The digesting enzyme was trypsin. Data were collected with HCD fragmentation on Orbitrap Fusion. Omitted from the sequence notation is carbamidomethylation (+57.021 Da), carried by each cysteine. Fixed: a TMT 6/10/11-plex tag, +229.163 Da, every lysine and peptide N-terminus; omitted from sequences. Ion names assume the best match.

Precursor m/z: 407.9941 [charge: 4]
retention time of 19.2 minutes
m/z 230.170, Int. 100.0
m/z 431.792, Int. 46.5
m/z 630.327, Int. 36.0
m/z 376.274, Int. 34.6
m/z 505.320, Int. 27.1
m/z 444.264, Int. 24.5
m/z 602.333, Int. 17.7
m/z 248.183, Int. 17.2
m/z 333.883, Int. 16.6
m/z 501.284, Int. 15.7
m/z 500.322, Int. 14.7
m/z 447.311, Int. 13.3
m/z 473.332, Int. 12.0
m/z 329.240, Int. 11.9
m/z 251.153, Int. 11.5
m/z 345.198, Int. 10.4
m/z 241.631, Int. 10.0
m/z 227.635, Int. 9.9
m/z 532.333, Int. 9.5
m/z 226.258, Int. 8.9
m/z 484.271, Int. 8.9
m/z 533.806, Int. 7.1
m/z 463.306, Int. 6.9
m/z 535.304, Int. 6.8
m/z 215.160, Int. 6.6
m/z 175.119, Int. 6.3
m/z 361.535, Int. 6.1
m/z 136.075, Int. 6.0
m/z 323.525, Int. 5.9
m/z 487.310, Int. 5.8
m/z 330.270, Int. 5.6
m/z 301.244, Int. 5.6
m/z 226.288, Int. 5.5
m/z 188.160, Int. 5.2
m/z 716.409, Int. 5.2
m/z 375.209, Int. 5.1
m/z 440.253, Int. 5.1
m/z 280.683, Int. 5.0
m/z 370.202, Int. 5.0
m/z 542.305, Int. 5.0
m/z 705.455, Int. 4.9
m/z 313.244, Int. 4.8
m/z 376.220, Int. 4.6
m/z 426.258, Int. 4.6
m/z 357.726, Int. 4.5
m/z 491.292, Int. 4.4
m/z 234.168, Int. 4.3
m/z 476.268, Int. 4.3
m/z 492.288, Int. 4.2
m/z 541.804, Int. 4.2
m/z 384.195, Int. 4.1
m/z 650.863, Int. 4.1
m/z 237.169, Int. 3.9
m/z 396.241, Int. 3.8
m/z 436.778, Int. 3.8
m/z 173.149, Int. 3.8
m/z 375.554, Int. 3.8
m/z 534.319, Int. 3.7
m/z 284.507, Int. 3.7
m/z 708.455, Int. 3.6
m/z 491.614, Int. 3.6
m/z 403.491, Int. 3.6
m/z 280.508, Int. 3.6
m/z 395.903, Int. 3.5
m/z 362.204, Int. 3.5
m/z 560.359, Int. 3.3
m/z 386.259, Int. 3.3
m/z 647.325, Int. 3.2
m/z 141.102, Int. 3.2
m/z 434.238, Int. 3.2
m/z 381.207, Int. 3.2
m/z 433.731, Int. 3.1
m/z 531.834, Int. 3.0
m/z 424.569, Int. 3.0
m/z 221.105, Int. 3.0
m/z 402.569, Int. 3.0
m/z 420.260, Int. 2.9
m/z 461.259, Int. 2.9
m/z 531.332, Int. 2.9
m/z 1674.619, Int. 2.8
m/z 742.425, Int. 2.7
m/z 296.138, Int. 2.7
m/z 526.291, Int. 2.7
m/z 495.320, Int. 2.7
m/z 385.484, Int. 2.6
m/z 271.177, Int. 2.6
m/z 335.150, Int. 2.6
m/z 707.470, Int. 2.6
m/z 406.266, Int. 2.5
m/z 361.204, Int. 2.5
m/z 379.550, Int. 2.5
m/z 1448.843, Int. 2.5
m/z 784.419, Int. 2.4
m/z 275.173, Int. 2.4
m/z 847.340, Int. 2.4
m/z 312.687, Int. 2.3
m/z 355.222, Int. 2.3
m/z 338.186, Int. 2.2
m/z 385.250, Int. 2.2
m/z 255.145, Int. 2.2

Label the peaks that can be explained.
376.274: y1, 505.320: y2, 431.792: y3 2+, 500.322: y4 2+, 333.883: y4 3+, 395.903: y6 3+, 650.863: y7 2+, 434.238: y7 3+, 329.240: b1, 444.264: b2, 501.284: b3, 630.327: b4, 384.195: b5 2+, 375.554: b6 3+, 487.310: y2-H2O, 426.258: b2-H2O, 301.244: a1, 602.333: a4, 403.491: precursor-H2O 4+, 230.170: tag ion, 396.241: y6 3+ 13C

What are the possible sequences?
VN(deam)GEHKEK (almost certain, 99%)

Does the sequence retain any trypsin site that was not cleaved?
Total missed: 1 (after K6).